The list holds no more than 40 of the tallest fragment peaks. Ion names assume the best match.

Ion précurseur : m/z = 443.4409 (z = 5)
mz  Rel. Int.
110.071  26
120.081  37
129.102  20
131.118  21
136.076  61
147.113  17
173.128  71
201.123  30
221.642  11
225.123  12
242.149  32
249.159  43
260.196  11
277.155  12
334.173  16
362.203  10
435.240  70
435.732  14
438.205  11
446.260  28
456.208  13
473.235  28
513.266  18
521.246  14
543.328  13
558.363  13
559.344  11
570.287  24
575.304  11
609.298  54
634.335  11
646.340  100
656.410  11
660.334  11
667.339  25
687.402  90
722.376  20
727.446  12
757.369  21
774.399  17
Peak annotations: 221.642 [y4^2], 543.328 [y5 +T], 656.410 [y6 +L], 727.446 [y7 +A], 473.235 [b4], 570.287 [b5 +P], 456.208 [b4-NH3], 110.071 [immonium H]
Candidate: KTDQPLVASHSNAHALTPVAR (high, 90%)
Modified residues: none; Theoretical neutral mass: 2212.1713 Da; Explained intensity: 13%; Backbone bonds with an ion: 6 of 20; Observed mass: 2212.168 Da; Stretches of unproven order: K1-Q4, L6-H14, P18-R21

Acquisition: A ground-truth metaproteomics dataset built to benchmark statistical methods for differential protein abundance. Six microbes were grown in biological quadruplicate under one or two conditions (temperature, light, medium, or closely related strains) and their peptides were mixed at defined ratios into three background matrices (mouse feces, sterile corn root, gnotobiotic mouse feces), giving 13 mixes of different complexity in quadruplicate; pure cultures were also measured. enzyme=trypsin. Run on Orbitrap Exploris 480, fragmented with HCD.